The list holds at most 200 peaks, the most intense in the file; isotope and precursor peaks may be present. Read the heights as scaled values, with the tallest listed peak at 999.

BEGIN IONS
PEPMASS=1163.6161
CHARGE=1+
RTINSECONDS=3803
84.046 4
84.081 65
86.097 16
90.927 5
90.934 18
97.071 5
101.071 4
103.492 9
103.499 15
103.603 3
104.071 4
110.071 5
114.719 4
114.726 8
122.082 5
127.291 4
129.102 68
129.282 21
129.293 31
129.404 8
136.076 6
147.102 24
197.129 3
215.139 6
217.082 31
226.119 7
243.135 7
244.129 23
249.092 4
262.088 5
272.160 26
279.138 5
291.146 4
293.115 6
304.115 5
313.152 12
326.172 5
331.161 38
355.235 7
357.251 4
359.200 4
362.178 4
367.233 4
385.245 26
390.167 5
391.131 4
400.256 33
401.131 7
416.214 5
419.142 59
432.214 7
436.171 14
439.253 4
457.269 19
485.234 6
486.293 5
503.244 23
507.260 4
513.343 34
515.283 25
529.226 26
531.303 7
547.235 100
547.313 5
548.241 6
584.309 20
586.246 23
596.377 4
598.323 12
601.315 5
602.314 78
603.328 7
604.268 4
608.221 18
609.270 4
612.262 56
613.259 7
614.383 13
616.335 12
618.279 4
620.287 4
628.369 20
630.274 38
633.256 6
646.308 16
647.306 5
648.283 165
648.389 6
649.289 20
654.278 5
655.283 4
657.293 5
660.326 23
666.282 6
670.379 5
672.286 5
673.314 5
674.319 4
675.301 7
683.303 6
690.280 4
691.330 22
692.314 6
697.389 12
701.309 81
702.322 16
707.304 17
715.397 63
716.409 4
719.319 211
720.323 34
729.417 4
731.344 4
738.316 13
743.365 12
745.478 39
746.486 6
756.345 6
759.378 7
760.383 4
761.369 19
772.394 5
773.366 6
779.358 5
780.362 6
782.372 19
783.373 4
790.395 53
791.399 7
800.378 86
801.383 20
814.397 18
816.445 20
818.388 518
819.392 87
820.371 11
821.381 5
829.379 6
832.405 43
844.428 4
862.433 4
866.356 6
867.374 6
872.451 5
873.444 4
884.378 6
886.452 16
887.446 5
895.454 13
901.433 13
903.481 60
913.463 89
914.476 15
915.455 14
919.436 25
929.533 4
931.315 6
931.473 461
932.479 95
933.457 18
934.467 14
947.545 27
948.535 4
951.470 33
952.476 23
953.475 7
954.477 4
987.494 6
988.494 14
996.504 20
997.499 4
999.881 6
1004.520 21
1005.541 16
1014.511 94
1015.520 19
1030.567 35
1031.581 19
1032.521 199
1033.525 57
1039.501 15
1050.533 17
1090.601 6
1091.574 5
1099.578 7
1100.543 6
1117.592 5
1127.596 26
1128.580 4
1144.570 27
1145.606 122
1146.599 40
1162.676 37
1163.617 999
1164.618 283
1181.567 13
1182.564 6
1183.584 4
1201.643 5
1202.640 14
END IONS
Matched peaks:
y7 745.478
y9 947.545
b2 217.082
b3 304.115
b4 419.142
b5 547.235
b6 648.283
b7 719.319
b8 818.388
b9 931.473
b10 1032.521
y2-H2O 215.139
y9-H2O 929.533
b5-H2O 529.226
b6-H2O 630.274
b7-H2O 701.309
b8-H2O 800.378
b9-H2O 913.463
b10-H2O 1014.511
a6 620.287
a7 691.330
a8 790.395
a9 903.481
a10 1004.520
precursor-H2O 1145.606
precursor 1163.617
int. DK 244.129
int. TAV 272.160
int. SDK-H2O 313.152
int. SDK 331.161
int. TAVL 385.245
int. KTAV 400.256
int. DKTA 416.214
immonium E-H2O 84.046
immonium K-NH3 84.081
immonium L/I 86.097
b5 isotope 548.241
b6 isotope 649.289
b7 isotope 720.323
y7 isotope 746.486
a8 isotope 791.399
b8-H2O isotope 801.383
b8 isotope 819.392
b9 isotope 932.479
b10-H2O isotope 1015.520
b10 isotope 1033.525
precursor isotope 1164.618
Top hit: SESDKTAVLTL - 99%
Modified residues: none; Formula: C49H86N12O20; Theoretical neutral mass: 1162.6081 Da; Precursor mass error: +0.6 ppm; Backbone bonds with an ion: 9 of 10; Species: Homo sapiens; Observed mass: 1162.609 Da

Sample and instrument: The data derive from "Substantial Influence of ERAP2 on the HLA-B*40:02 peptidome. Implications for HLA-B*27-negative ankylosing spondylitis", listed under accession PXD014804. The sample originates from Homo sapiens. Experimental condition: strain: HMy2.C1R transfected with HLA-B*40:02; material: B lymphoblastoid cells; extract: HLA class I-bound peptides (W6/32 immunoaffinity, acid elution). There was no protease digestion in this experiment. Acquisition details: instrument Q Exactive, fragmentation HCD.